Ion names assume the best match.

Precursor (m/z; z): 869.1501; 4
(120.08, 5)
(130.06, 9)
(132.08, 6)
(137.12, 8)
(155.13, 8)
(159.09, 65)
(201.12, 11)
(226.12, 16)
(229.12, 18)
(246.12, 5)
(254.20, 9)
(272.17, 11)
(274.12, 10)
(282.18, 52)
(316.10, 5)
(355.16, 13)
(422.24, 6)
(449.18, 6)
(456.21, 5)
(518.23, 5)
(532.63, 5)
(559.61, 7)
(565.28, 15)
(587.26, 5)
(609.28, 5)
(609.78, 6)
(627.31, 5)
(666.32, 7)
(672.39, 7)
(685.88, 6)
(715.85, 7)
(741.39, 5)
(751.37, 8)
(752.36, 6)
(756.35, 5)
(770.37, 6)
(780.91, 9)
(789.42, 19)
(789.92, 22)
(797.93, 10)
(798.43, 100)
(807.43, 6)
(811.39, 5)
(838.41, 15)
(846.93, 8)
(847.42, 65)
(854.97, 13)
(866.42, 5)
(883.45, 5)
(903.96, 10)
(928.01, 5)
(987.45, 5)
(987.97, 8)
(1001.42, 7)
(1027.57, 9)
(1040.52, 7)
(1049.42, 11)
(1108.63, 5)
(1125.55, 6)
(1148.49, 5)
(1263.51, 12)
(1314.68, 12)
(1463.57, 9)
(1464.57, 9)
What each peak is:
mz,ion
159.09,Imm-W
201.12,a2
226.12,int PQ
229.12,b2
246.12,int SW-CO
274.12,int SW
282.18,y2
355.16,int PQE
422.24,y4-H3PO4
449.18,y3
456.21,int PQET
518.23,b5
565.28,y14 3+
672.39,y6-H3PO4
685.88,y12-H3PO4 2+
752.36,y6-H2O
770.37,y6
798.43,y14-H3PO4 2+
838.41,y14-H2O 2+
847.42,y14 2+
854.97,y15-H3PO4 2+
866.42,y7-NH3
883.45,y7
903.96,y15 2+
1027.57,y9-H3PO4
1040.52,y17 2+
1049.42,b10
1125.55,y9
1148.49,b11
1263.51,b12
1463.57,b14-H2O
1464.57,b14-NH3
Putative peptide: VEMGTSSQNDVDMSWIPQETLNQINK[+8.0142]AS[+79.9663]PR[+10.0083] 0.99
Share of listed intensity explained: 68%
Protein match: Translocon-associated protein subunit alpha (SSR1, P43307)
Position in protein: 241-270
Protein's organism: Homo sapiens
Observed mass: 3472.571 Da

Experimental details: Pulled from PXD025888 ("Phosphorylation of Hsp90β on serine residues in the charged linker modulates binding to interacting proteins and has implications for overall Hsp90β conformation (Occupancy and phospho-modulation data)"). Sample origin: Homo sapiens. The experiment used Orbitrap Fusion as its mass spectrometer.